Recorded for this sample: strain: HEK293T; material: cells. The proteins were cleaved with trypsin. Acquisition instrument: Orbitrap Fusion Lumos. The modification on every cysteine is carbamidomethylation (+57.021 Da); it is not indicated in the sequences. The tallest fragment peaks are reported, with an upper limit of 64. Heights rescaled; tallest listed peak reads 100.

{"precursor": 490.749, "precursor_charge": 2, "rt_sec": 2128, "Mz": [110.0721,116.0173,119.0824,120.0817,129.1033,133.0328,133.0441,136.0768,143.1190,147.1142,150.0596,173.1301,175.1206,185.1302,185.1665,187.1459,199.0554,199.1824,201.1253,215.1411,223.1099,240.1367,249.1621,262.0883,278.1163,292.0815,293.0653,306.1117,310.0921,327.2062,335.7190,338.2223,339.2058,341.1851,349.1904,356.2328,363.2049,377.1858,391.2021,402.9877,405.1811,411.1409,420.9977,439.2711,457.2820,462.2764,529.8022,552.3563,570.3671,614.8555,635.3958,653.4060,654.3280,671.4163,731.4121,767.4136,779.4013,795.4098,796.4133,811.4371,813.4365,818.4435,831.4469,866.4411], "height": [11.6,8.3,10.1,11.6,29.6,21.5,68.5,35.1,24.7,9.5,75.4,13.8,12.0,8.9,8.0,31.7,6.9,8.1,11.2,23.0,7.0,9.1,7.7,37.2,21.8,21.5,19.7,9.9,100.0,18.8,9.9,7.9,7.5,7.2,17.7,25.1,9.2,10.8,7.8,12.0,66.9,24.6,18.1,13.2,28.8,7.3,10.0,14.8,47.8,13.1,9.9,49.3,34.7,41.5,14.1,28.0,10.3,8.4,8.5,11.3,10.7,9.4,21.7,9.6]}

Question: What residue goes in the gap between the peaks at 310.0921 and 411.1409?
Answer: The peaks are 101.0488 apart, matching threonine (T) with residue mass 101.0477.

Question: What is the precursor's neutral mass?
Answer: The expression (m/z − 1.00728) × 2 evaluates to 979.483 Da.

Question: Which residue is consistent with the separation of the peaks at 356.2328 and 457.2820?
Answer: The peaks are 101.0492 apart, matching threonine (T) with residue mass 101.0477.

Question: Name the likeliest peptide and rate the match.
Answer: KQVTLTCM 99%

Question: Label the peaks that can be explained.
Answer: y1 at 150.0596 | y2 at 310.0921 | y3 at 411.1409 | b3 at 356.2328 | b4 at 457.2820 | b5 at 570.3671 | b6 at 671.4163 | b7 at 831.4469 | y2-H2O at 292.0815 | b2-NH3 at 240.1367 | b3-H2O at 338.2223 | b3-NH3 at 339.2058 | b4-H2O at 439.2711 | b5-H2O at 552.3563 | b6-H2O at 653.4060 | b6-H2O²⁺ at 327.2062 | b7-H2O at 813.4365 | immonium C(cam) at 133.0441

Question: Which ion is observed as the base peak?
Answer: The peak at m/z 310.0921 is y2: the last 2 residues (CM), charge 1+.

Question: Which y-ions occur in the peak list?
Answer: y1, y2 and y3.